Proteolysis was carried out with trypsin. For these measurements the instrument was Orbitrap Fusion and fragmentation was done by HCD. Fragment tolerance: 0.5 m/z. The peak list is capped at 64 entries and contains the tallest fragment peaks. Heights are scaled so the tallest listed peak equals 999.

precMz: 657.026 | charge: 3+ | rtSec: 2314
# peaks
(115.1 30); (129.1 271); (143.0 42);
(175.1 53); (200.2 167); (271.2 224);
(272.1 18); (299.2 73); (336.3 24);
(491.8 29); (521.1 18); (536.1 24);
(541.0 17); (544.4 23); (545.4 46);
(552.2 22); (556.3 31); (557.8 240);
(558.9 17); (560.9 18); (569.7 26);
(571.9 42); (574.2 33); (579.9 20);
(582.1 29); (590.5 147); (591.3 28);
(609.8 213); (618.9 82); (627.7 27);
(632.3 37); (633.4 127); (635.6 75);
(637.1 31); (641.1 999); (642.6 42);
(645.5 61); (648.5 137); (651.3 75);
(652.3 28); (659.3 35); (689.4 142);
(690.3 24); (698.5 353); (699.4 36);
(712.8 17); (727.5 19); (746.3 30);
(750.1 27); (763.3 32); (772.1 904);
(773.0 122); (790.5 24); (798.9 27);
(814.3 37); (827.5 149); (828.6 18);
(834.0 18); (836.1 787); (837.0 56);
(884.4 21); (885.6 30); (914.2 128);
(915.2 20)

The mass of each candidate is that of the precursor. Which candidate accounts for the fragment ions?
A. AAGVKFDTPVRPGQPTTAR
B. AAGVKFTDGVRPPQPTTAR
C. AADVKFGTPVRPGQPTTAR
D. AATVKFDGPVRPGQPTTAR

Answer: A
Series b and y, matched ions: 20 for A, 16 for B, 14 for C and 14 for D.

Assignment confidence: 99%
Peak annotations:
mz,ion
115.1,a2+
143.0,b2+
200.2,b3+
299.2,b4+
545.4,y5+
557.8,y15+++
571.9,b11++
590.5,y11++
609.8,y17+++
633.4,y18+++
641.1,y12++
689.4,b7+
690.3,b7+ isotope
698.5,y13++
772.1,y14++
790.5,b8+
827.5,y8+
828.6,y8+ isotope
836.1,y15++
885.6,y16++
914.2,y17++